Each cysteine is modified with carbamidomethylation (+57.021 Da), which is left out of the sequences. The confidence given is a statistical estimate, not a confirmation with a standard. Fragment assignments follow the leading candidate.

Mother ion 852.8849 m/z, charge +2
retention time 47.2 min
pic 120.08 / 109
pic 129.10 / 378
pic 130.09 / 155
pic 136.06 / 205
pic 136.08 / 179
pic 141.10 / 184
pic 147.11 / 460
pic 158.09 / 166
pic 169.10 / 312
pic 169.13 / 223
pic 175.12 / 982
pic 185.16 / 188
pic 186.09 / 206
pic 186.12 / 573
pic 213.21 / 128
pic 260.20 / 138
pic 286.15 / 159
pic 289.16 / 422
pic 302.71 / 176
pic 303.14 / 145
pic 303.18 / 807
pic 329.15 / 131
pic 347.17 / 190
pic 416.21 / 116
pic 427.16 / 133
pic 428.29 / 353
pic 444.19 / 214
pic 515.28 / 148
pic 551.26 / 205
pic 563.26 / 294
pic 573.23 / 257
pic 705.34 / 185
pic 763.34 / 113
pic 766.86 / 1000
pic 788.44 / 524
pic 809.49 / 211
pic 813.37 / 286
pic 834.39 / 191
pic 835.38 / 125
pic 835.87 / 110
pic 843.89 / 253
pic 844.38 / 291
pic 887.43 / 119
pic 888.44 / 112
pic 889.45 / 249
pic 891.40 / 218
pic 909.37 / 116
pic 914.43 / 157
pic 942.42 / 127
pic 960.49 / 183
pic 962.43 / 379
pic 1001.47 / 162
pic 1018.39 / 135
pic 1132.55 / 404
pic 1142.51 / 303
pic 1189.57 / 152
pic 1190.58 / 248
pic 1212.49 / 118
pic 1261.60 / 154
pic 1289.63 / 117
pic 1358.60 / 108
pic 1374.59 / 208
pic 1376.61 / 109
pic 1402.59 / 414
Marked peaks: {"y1": 175.12, "y2": 303.18, "y4": 563.26, "y6": 763.34, "y7": 891.40, "y8": 962.43, "y10": 1132.55, "y11": 1261.60, "y12": 1376.61, "y13 2+": 766.86, "b3": 329.15, "b4": 444.19, "b5": 573.23, "b9": 942.42, "b11": 1142.51, "b13": 1402.59, "y1-NH3": 158.09, "y2-NH3": 286.15, "y12-H2O": 1358.60, "b4-NH3": 427.16, "a9": 914.43, "a13": 1374.59, "prec-H2O 2+": 843.89, "prec-NH3 2+": 844.38}
Best candidate: GDRDEGIAQAEMEQR
Confidence in the match: almost certain, 99%
Modifications: none; Elemental formula: C66H109N23O28S; Calculated monoisotopic mass: 1703.7533 Da; Precursor mass error: +1.1 ppm; Matched intensity: 46%; Cleavages seen: 10 of 14; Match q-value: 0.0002; Protein match: Mitochondrial import inner membrane translocase subunit Tim21 (CELE_F56B3.11, Q9TXR7); Species: Caenorhabditis elegans; Neutral mass: 1703.755 Da; Order taken from the database: G1-D2, G6-I7, A10-E11, M12-E13

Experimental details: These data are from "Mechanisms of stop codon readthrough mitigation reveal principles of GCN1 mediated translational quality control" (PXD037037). Species in the dataset: Caenorhabditis elegans and Homo sapiens. Digestion was done with trypsin. Note that the data were acquired on Q Exactive HF with HCD fragmentation.